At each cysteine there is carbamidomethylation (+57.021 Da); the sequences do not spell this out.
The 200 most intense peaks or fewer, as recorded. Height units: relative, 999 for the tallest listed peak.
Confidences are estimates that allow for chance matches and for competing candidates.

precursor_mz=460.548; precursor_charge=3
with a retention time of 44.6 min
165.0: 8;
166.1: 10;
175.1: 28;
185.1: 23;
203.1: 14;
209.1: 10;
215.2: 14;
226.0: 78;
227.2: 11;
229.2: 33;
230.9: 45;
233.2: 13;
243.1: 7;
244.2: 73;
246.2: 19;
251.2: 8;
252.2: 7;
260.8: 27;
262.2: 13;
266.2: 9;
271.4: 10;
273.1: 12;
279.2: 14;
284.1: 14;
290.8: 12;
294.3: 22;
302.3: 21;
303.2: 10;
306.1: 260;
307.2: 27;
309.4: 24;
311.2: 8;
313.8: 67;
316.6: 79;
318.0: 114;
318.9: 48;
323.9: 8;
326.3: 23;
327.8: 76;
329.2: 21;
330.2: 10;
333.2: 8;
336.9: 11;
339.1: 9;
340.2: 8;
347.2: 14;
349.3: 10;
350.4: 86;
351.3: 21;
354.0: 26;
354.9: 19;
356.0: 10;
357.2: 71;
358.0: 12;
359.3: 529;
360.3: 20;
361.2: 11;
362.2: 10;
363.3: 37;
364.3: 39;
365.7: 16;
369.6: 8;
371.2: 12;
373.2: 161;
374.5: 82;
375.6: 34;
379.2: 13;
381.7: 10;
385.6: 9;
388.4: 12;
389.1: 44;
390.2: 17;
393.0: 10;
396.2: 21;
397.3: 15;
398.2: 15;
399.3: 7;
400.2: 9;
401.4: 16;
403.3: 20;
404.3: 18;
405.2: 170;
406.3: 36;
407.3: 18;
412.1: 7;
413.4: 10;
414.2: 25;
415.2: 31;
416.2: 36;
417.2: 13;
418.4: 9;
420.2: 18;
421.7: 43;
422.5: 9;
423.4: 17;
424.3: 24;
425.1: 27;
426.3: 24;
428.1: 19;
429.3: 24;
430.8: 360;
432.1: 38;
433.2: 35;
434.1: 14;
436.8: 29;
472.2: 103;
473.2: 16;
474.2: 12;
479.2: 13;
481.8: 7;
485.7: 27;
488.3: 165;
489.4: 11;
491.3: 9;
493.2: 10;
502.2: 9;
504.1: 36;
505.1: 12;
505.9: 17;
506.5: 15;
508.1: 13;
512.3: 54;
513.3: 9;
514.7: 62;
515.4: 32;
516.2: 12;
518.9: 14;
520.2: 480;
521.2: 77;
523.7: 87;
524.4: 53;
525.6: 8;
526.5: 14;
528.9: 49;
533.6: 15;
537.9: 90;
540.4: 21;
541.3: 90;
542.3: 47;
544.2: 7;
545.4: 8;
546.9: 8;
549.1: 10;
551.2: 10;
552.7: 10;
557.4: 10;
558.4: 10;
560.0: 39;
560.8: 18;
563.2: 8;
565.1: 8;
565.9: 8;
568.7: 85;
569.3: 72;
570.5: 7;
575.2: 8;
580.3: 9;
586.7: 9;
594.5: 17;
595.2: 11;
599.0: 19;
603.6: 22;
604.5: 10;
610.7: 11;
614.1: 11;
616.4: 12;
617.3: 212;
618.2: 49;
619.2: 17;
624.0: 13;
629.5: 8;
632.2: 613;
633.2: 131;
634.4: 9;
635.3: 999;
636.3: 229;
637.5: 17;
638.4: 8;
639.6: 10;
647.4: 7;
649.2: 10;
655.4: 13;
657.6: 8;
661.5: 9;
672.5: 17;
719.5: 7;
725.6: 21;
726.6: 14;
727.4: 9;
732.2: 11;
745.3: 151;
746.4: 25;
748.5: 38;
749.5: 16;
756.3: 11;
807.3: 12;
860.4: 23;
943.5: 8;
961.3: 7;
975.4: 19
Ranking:
* DKIDCIDDVMR (0.99)
Elemental formula: C55H94N16O21S2 | Share of listed intensity explained: 57% | Cleavages seen: 9 of 10 | Source protein: C2 domain-containing protein (TCDM_11424, V5B4V3) | Protein positions: 523-533 | Species: Trypanosoma cruzi | Precursor neutral mass: 1378.622 Da
Marked peaks:
175.1: y_1
226.0: b_2-H2O
244.2: b_2
306.1: y_2
316.6: b_5 2+
318.0: y_5 2+
329.2: a_3
357.2: b_3
358.0: b_3 iso1
373.2: b_6 2+
374.5: y_6 2+
405.2: y_3
406.3: y_3 iso1
430.8: b_7 2+
472.2: b_4
473.2: b_4 iso1
488.3: b_8 2+
512.3: y_8 2+
520.2: y_4
521.2: y_4 iso1
537.9: b_9 2+
568.7: y_9 2+
617.3: y_5-H2O
632.2: b_5
633.2: b_5 iso1
635.3: y_5
636.3: y_5 iso1
745.3: b_6
746.4: b_6 iso1
860.4: b_7

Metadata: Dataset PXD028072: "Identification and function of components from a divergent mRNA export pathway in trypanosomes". Organism of origin: Trypanosoma cruzi Dm28c. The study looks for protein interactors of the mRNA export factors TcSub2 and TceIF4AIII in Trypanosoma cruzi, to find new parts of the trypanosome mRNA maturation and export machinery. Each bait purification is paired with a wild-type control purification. The sample: strain: Dm28c; genotype: wild type. The protease here was trypsin. The experiment used LTQ Orbitrap XL ETD as its mass spectrometer. Low-resolution MS/MS; allow 0.5 m/z on fragment masses.